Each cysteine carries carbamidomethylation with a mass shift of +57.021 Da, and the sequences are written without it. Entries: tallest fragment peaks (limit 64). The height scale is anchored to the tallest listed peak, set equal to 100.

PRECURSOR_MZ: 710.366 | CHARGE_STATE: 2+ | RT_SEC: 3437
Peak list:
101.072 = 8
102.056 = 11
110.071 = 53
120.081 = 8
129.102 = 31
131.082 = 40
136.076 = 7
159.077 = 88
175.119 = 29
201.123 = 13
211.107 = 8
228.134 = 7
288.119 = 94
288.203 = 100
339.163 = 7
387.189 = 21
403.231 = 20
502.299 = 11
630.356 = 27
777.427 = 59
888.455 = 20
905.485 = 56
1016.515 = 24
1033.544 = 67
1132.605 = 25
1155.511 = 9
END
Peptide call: SAEVQQFQVDLR
ID confidence: 0.99
Modified residues: none | Calculated mass: 1418.7154 Da | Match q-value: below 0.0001 | Observed mass: 1418.717 Da
Fragment ions: {"y1": 175.119, "y2": 288.203, "y3": 403.231, "y4": 502.299, "y5": 630.356, "y6": 777.427, "y7": 905.485, "y8": 1033.544, "y9": 1132.605, "b2": 159.077, "b3": 288.119, "b4": 387.189, "y7-NH3": 888.455, "y8-NH3": 1016.515, "a2": 131.082, "int(VQ)": 228.134, "Q immonium": 101.072, "E immonium": 102.056, "F immonium": 120.081}

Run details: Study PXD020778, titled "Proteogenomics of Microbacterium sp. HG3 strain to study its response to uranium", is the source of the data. Sample organism: Microbacterium sp. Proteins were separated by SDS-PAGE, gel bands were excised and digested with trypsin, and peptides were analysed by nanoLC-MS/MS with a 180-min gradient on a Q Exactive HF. Sample details: strain: HG3. Proteins were subjected to digestion with trypsin. Which instrument? Q Exactive HF.